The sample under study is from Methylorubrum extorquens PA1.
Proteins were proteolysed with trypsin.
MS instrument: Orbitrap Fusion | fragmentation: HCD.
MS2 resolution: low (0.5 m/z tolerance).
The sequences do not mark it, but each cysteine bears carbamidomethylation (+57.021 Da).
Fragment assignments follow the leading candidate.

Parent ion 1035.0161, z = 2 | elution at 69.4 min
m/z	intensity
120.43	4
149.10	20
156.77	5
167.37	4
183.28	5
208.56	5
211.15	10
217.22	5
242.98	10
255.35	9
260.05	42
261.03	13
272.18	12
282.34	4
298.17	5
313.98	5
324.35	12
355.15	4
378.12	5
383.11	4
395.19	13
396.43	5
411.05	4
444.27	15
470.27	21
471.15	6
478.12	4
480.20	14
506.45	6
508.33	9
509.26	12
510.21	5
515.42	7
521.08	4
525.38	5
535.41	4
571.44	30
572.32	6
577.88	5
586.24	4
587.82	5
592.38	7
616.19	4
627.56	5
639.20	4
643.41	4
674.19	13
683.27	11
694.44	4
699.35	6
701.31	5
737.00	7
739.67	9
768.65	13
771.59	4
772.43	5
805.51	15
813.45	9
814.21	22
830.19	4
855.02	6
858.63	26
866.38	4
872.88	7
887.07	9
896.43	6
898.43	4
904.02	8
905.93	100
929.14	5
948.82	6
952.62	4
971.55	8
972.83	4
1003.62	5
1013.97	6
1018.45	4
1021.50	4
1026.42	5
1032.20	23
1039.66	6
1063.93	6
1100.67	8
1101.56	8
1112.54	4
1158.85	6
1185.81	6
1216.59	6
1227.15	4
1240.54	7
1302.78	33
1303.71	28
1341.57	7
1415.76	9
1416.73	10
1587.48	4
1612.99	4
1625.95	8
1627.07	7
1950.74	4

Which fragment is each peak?
272.18 is y2 | 470.27 is y4 | 571.44 is y5 | 771.59 is y7 | 858.63 is y8 | 971.55 is y9 | 1100.67 is y10 | 1302.78 is y12 | 1415.76 is y13 | 1625.95 is y15 | 813.45 is y15++ | 905.93 is y17++ | 260.05 is b2 | 444.27 is b4 | 255.35 is y2-NH3 | 683.27 is y6-NH3 | 242.98 is b2-NH3 | 952.62 is b9-NH3 | 739.67 is a7 | 471.15 is y4 iso1 | 572.32 is y5 iso1 | 1303.71 is y12 iso1 | 1627.07 is y15 iso1

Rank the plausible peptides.
MQPSPLISDELSAETPTPR, secure

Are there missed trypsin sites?
There are none.

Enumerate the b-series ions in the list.
b2 and b4.